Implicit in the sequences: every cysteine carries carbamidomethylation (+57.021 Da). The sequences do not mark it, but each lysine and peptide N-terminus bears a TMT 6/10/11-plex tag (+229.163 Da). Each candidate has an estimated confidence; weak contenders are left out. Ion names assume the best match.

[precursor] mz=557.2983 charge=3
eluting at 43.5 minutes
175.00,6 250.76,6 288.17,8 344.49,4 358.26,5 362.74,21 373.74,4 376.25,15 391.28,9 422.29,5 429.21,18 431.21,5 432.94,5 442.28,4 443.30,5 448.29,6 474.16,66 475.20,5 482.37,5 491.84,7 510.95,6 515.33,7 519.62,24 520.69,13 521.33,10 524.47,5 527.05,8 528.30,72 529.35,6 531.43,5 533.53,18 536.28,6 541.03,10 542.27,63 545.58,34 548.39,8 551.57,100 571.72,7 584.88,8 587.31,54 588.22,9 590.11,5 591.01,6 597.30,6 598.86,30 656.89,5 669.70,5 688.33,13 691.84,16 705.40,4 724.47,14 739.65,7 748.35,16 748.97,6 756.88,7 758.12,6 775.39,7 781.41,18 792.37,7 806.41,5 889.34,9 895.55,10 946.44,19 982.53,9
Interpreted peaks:
551.57 → prec-H2O+++
528.30 → b3
474.16 → y3
542.27 → b8++
587.31 → y4
598.86 → b9++
362.74 → y5++
946.44 → b7
781.41 → y6
429.21 → b2
748.35 → b11++
691.84 → b10++
724.47 → y5
688.33 → b4
895.55 → y7
982.53 → y8
391.28 → y6++
889.34 → b6
588.22 → y4 13C
288.17 → y2
775.39 → b5
571.72 → y9++
491.84 → y8++
175.00 → y1
448.29 → y7++
529.35 → b3 13C
358.26 → b1
475.20 → y3 13C
656.89 → y11++
Suggested sequence: QAVCSNGHIWLR (99%)
Modifications: only the fixed ones
Chemical formula: C70[13C]4H117N22[15N]O19S
Mass error: +0.6 ppm
Species: Homo sapiens
Neutral mass: 1668.873 Da

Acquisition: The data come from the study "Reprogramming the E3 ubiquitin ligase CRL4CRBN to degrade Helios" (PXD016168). The biological source of the sample is Homo sapiens. The sample: run type: fraction series; strain: Jurkat; material: cells; health: T-cell acute lymphoblastic leukemia cell line; time: 4 hours; tmt channels: vehicle (DMSO) x3, ALV1 1 µM, ALV2 1 µM; fraction: 6. The protein sample was treated with trypsin for digestion. Instrument = Orbitrap Fusion Lumos; fragmentation = CID. MS2 resolution: low (0.5 m/z tolerance).